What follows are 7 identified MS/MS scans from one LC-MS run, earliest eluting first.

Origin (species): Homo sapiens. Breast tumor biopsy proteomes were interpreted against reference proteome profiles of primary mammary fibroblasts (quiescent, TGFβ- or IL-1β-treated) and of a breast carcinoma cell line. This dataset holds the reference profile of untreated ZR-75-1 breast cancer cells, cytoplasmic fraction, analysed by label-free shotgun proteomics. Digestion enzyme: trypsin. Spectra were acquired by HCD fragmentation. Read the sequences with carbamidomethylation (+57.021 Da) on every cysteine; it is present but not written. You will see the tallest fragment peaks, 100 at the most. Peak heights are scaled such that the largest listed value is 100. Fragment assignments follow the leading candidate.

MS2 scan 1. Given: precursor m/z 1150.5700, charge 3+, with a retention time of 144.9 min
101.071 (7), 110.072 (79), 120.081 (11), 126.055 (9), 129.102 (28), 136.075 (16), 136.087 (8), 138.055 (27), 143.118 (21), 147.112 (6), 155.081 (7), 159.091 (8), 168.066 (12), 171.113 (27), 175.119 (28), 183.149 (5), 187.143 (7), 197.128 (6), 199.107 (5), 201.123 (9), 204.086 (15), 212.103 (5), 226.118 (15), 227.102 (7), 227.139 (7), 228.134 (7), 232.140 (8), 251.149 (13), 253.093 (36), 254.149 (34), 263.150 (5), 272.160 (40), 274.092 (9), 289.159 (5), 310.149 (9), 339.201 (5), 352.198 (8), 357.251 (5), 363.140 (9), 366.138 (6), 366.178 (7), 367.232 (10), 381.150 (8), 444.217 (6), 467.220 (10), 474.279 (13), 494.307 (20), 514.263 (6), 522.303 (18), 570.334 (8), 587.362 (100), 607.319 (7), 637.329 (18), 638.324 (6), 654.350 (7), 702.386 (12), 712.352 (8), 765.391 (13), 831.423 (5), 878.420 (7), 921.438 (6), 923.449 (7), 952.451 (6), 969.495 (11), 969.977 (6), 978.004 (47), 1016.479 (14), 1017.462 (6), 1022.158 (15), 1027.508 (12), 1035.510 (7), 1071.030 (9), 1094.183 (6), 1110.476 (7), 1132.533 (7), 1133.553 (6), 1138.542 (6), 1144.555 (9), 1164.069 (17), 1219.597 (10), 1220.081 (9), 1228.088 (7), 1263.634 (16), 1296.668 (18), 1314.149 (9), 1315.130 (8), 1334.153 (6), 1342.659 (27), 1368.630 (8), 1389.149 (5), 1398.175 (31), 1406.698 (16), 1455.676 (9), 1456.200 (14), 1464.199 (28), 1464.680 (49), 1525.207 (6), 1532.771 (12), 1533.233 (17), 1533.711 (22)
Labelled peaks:
587.36 → y5
110.07 → H immonium
978.00 → y16 2+
272.16 → b3
253.09 → internal HD
254.15 → b3-H2O
1398.18 → y24-NH3 2+
175.12 → y1
1464.20 → y25 2+
171.11 → b2
1342.66 → y23 2+
143.12 → a2
494.31 → a5
637.33 → b6
522.30 → b5
1164.07 → y19 2+
136.08 → Y immonium
1406.70 → y24 2+
1263.63 → y21 2+
474.28 → y4
765.39 → b7
251.15 → internal LH
702.39 → y6
120.08 → F immonium
969.50 → y16-NH3 2+
367.23 → b4-H2O
1219.60 → y20-NH3 2+
1314.15 → y22 2+
1455.68 → y25-NH3 2+
201.12 → internal VT
1144.56 → precursor-NH3 3+
1071.03 → y18 2+
570.33 → y5-NH3
381.15 → internal HDQ
352.20 → internal TLH
159.09 → W immonium
1035.51 → y17 2+
101.07 → Q immonium
366.18 → internal LHD
923.45 → b9
1228.09 → y20 2+
1334.15 → y23-NH3 2+
831.42 → y7
289.16 → y2
Best match: AVTLHDQGTAQWADLSSQFYLREEDIGKNR at M+1
Probability correct: 0.90
Chemical formula: C150H230N44O50
Bonds covered: 18 of 29
Measured neutral mass: 3448.688 Da (M+1 peak)
Stretches of unproven order: A1-V2, L4-H5, L15-E23, G27-K28

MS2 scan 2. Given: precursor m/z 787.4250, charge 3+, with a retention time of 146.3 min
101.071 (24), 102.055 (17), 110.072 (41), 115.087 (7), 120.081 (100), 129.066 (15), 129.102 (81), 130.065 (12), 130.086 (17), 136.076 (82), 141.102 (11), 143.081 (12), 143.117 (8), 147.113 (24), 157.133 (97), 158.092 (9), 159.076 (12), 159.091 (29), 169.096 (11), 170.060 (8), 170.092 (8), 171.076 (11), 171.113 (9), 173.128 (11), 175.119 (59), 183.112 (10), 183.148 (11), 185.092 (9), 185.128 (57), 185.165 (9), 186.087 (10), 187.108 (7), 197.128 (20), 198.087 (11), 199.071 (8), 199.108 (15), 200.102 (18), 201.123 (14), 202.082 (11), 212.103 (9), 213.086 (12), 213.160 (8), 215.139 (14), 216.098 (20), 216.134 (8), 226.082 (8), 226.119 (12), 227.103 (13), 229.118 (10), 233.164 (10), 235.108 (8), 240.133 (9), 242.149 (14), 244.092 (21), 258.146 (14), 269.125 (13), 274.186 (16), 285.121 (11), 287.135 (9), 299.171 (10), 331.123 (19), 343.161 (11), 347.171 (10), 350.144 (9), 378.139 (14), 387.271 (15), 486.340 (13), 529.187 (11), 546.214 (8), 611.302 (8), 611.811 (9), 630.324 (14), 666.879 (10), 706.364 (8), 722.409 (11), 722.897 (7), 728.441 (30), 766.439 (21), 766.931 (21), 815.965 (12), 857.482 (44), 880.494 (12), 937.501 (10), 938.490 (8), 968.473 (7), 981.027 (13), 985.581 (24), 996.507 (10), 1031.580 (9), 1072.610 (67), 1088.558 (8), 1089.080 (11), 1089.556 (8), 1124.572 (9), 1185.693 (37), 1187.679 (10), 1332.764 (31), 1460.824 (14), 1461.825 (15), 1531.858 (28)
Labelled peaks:
120.08 → F immonium
157.13 → a2
1072.61 → y9
175.12 → y1
185.13 → b2
857.48 → y7
1185.69 → y10
1332.76 → y11
728.44 → y6
1531.86 → y13
985.58 → y8
101.07 → Q immonium
766.44 → y13 2+
244.09 → internal NE
216.10 → internal GGT
331.12 → internal SNE
200.10 → internal AQ
102.06 → E immonium
274.19 → y2
129.07 → internal AG
1461.83 → y12 isotope
387.27 → y3
1460.82 → y12
258.15 → internal KE
242.15 → b3
201.12 → internal LS
486.34 → y4
981.03 → y17 2+
815.97 → y14 2+
159.08 → internal GT
880.49 → y15 2+
202.08 → internal SN
343.16 → internal NEV
173.13 → internal LS-CO
198.09 → internal GGT-H2O
666.88 → y11 2+
183.11 → internal LS-H2O
299.17 → b4
937.50 → y16 2+
347.17 → internal AQF
186.09 → internal AGG
229.12 → internal EV
185.17 → internal VI-CO
287.14 → internal AGGT
158.09 → y1-NH3
240.13 → internal KE-H2O
171.11 → internal VA
143.12 → internal VA-CO
213.16 → internal VI
216.13 → internal SK
226.08 → internal NE-H2O
Best match: IAGGTSNEVAQFLSKENQVIVR
Probability correct: 0.99
Chemical formula: C102H170N30O34
Bonds covered: 19 of 21
Measured neutral mass: 2359.253 Da
Stretches of unproven order: I1-A2, N17-Q18

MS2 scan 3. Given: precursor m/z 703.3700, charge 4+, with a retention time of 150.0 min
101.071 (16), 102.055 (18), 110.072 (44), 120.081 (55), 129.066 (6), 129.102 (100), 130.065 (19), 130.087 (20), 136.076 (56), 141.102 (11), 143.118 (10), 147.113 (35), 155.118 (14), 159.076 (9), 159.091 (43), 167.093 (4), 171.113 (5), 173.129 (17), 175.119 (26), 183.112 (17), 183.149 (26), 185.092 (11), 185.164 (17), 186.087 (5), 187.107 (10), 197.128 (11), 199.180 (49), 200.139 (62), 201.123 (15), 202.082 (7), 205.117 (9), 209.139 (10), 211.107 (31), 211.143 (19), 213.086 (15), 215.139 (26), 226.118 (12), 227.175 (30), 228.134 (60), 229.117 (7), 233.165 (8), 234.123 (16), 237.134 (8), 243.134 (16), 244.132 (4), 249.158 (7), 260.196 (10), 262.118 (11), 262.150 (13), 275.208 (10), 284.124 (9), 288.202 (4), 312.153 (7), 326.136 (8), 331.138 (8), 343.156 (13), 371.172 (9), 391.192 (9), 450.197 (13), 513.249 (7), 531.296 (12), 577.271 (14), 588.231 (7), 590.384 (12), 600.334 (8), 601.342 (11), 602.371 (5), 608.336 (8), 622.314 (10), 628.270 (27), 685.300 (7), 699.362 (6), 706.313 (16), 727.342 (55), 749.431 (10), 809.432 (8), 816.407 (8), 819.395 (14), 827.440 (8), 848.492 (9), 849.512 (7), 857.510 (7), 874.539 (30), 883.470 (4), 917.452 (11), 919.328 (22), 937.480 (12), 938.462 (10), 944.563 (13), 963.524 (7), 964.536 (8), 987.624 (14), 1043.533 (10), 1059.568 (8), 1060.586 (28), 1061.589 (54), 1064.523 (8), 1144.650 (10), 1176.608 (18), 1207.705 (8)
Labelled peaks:
199.18 → a2
159.09 → W immonium
227.18 → b2
175.12 → y1
102.06 → E immonium
101.07 → Q immonium
706.31 → y5
577.27 → y4
819.40 → y6
262.15 → y2
391.19 → y3
816.41 → y13 2+
Best match: LLWANKPDKLQQAKDEILEWESR
Probability correct: 0.90
Chemical formula: C127H200N34O38
Bonds covered: 8 of 22
Measured neutral mass: 2809.451 Da
Stretches of unproven order: W3-L10, Q11-I17

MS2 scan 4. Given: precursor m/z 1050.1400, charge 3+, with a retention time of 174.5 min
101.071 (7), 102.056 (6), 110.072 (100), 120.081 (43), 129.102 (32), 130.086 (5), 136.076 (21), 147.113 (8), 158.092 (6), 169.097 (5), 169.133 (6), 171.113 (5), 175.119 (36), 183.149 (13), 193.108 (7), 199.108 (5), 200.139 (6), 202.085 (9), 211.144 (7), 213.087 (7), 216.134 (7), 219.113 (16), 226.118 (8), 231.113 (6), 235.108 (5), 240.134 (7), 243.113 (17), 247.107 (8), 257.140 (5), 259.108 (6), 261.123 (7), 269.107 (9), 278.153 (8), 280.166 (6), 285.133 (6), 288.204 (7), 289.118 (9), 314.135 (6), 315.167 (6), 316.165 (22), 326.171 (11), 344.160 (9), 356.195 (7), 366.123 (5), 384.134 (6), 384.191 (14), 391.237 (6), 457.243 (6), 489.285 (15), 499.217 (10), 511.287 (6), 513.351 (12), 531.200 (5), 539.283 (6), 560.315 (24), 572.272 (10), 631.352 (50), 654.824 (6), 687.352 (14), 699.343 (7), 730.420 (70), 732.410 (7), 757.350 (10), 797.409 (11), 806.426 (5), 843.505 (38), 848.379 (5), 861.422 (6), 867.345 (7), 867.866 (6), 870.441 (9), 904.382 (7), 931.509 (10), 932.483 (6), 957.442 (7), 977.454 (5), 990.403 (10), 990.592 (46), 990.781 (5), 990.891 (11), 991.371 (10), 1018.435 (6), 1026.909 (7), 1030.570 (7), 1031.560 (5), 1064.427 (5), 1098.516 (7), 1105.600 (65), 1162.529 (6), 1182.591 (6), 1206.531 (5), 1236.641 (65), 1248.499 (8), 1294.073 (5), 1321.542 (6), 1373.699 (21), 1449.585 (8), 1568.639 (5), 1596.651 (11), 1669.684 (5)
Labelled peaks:
110.07 → H immonium
730.42 → y7
1105.60 → y10
1236.64 → y11
631.35 → y6
120.08 → F immonium
843.51 → y8
175.12 → y1
560.32 → y5
136.08 → Y immonium
1373.70 → y12
687.35 → y12 2+
183.15 → internal PI-CO
326.17 → internal PID
269.11 → internal HM
289.12 → b2-CH4SO
288.20 → y2
211.14 → internal PI
261.12 → internal YP
384.13 → internal HMD
285.13 → internal FH
861.42 → y15 2+
158.09 → y1-NH3
1162.53 → y20 2+
102.06 → E immonium
315.17 → internal SNL
257.14 → internal FH-CO
531.20 → internal FHMD
171.11 → internal VA
Best match: (+42.01)-M(+15.99)YPIDFEKDDDSNFHMDFIVAASNLR
Probability correct: 0.99
Chemical formula: C139H202N34O46S2
Bonds covered: 11 of 25
Measured neutral mass: 3147.398 Da
Stretches of unproven order: M1-F6, E7-D11, S12-F14, D17-F18, A22-N24

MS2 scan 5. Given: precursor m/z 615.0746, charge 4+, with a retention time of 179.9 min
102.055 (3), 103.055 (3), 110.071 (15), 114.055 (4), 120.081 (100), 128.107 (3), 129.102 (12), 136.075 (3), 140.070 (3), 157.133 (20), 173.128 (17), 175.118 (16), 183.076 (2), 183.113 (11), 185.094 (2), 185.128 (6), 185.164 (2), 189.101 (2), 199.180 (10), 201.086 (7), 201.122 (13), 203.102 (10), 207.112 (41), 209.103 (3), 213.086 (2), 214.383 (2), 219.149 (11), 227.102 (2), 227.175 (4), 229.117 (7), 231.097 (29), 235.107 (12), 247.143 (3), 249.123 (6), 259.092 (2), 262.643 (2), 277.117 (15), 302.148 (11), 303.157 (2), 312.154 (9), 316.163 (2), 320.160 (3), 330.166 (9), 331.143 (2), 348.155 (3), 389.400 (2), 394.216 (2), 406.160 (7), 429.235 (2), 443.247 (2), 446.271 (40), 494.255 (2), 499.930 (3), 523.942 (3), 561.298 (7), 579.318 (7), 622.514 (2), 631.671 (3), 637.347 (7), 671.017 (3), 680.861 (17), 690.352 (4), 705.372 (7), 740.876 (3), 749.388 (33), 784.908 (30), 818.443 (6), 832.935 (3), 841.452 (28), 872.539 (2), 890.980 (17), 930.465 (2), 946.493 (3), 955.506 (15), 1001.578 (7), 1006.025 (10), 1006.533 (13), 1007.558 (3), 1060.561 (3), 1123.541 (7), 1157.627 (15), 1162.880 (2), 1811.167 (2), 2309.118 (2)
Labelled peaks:
120.08 → F immonium
207.11 → internal SF-CO
446.27 → y4
749.39 → y13 2+
784.91 → y14 2+
231.10 → internal TE
841.45 → y15 2+
157.13 → internal LA-CO
173.13 → internal VT-CO
680.86 → y12 2+
890.98 → y16 2+
175.12 → y1
110.07 → H immonium
955.51 → y17 2+
1006.53 → y18 2+ isotope
201.12 → internal VT
235.11 → internal SF
219.15 → internal FV-CO
183.11 → internal VT-H2O
203.10 → internal TE-CO
1006.03 → y18 2+
330.17 → internal VTE
312.15 → internal VTE-H2O
637.35 → y11 2+
561.30 → y5
229.12 → internal EV
201.09 → b2
185.13 → internal LA
818.44 → y7
114.06 → b1
320.16 → a3
671.02 → y18 3+
209.10 → internal AH
348.16 → b3
1060.56 → y9
247.14 → internal FV
499.93 → y13 3+
946.49 → y17-H2O 2+
102.06 → E immonium
832.94 → y15-NH3 2+
740.88 → y13-NH3 2+
183.08 → b2-H2O
213.09 → internal TE-H2O
429.24 → internal VTEV
443.25 → internal TEVL
316.16 → y3-NH3
Best match: (+42.01)-ASFVTEVLAHSGRLEKEDLGTR
Probability correct: 0.99
Chemical formula: C106H173N31O36
Bonds covered: 16 of 21
Measured neutral mass: 2456.269 Da
Stretches of unproven order: G12-R13, L14-E15, K16-E17, L19-T21

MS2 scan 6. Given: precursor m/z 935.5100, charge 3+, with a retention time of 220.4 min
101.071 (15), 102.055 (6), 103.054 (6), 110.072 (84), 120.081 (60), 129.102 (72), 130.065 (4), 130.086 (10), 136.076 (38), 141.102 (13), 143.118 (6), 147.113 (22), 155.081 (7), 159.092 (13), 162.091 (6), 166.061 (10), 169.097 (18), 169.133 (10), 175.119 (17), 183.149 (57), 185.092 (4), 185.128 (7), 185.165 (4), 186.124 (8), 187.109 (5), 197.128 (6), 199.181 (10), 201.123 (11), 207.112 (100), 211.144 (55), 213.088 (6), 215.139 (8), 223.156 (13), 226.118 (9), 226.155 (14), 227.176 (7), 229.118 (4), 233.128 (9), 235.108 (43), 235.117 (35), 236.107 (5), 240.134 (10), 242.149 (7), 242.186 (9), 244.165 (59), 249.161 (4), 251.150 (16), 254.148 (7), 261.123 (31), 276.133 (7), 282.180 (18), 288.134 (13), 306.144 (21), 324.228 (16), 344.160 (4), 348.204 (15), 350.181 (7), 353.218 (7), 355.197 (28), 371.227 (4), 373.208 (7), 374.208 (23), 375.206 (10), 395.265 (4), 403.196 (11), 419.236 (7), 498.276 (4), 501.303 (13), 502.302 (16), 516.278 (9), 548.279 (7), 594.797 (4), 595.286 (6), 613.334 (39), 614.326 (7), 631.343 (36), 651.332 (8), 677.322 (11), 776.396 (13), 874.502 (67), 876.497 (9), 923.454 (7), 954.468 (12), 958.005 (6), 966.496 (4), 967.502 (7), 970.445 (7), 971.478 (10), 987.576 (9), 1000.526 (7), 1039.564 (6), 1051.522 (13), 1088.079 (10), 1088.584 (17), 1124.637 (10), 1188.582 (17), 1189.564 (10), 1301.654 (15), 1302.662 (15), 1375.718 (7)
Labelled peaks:
207.11 → a2
110.07 → H immonium
129.10 → y1-H2O
874.50 → y7
120.08 → F immonium
244.17 → y2
235.11 → b2
136.08 → Y immonium
631.34 → internal PYIKE
355.20 → y3-H2O
374.21 → internal IPY
147.11 → y1
306.14 → b3
282.18 → internal API
1088.58 → y18 2+ isotope
324.23 → internal PIL
502.30 → internal PYIK
348.20 → internal LPH
101.07 → Q immonium
226.16 → y2-H2O
501.30 → y4
288.13 → b3-H2O
677.32 → internal PHLAEE
403.20 → b4
130.09 → y1-NH3
1088.08 → y18 2+
1124.64 → y9
987.58 → y8
516.28 → b5
373.21 → y3
353.22 → internal IKE-H2O
242.15 → y4-H2O 2+
548.28 → internal PHLAE
102.06 → E immonium
1039.56 → y17 2+
187.11 → y3 2+
498.28 → b5-H2O
371.23 → internal IKE
395.27 → internal APIL
Best match: SFAPILPHLAEEVFQHIPYIKEPK at M+1
Probability correct: 0.90
Chemical formula: C135H203N31O34
Bonds covered: 13 of 23
Measured neutral mass: 2803.508 Da (M+1 peak)
Stretches of unproven order: S1-F2, H8-Q15, P18-I20

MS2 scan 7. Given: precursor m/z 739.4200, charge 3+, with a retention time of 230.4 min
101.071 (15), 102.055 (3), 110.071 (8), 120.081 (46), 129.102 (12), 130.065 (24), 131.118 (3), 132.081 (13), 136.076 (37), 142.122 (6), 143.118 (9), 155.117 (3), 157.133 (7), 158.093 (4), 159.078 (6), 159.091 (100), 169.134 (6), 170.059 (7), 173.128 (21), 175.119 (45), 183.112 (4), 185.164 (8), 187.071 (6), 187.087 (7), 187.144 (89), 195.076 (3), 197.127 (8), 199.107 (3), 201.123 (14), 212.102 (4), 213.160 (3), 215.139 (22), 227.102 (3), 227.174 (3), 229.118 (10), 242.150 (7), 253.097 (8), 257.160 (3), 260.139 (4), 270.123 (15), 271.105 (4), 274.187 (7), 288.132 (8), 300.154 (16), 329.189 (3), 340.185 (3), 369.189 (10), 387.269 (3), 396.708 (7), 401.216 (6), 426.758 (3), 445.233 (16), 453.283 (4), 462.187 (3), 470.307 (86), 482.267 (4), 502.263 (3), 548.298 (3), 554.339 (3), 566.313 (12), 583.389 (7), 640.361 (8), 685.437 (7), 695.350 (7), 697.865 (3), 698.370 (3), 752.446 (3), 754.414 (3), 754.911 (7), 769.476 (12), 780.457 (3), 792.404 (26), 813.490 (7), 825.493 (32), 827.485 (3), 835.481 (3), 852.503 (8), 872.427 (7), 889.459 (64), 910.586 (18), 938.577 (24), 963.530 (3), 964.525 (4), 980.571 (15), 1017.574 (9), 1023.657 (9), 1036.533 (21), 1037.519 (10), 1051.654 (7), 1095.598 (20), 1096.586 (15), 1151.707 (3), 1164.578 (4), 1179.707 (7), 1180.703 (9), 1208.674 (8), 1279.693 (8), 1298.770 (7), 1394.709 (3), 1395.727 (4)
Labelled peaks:
889.46 → y7
120.08 → F immonium
175.12 → y1
825.49 → b8
792.40 → y6
938.58 → b9
1036.53 → y8
910.59 → a9
445.23 → y7 2+
101.07 → Q immonium
566.31 → y4
1180.70 → b11 isotope
872.43 → y7-NH3
396.71 → y6 2+
1179.71 → b11
695.35 → y5
1051.65 → b10
158.09 → y1-NH3
1164.58 → y9
548.30 → y4-H2O
554.34 → b5
752.45 → b14-NH3 2+
102.06 → E immonium
340.19 → internal PEL
Best match: GRLNLLTGLLQFPPELMFR at M+1
Probability correct: 0.90
Chemical formula: C103H167N27O25S
Bonds covered: 10 of 18
Measured neutral mass: 2215.238 Da (M+1 peak)
Stretches of unproven order: G1-L5, L6-G8, L16-F18